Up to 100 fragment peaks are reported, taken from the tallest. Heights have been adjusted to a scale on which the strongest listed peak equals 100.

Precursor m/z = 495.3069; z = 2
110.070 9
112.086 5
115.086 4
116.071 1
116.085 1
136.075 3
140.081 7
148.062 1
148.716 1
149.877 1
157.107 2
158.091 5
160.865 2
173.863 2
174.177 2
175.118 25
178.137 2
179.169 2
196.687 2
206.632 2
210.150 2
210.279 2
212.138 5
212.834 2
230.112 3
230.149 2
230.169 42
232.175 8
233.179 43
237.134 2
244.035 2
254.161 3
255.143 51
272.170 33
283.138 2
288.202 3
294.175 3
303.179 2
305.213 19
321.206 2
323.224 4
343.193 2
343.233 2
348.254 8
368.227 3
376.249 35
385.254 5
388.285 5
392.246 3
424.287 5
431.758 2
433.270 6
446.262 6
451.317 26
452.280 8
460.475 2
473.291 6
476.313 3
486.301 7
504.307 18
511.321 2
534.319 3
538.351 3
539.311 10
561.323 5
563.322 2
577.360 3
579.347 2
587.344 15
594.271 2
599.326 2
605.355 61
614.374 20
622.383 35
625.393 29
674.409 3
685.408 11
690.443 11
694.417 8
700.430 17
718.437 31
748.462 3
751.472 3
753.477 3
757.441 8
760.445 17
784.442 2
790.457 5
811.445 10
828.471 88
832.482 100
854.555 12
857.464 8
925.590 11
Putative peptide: [+304.2071]-AGATIPR
Probability correct: 0.98
Mods: a TMTpro tag on the N-terminus
Formula: C37[13C]7H77N11[15N]2O12
Monoisotopic mass: 988.5990 Da
Intensity explained: 37%
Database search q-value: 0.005
Source protein: Papilin (Papln, Q9EPX2)
Species: Mus musculus
Residues whose order the peaks leave open: none
Peak assignments:
  175.12 y1
  272.17 y2
  385.25 y3
  486.30 y4
  376.25 b1
  433.27 b2
  504.31 b3
  605.36 b4
  718.44 b5
  157.11 y1-H2O
  158.09 y1-NH3
  254.16 y2-H2O
  255.14 y2-NH3
  368.23 y3-NH3
  587.34 b4-H2O
  700.43 b5-H2O
  348.25 a1
  476.31 a3
  577.36 a4
  690.44 a5
  230.11 int. GAT
  343.19 int. GATI
  112.09 Imm-R-NH3
  305.21 whole tag

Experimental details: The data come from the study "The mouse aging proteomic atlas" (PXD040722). The sample derives from Mus musculus. Experimental condition: strain: C57BL/6J; genotype: wild type; mixed in run: ages 6, 15, 24 and 30 months. The peptides come from proteins digested with trypsin. Instrument = Orbitrap Fusion Lumos.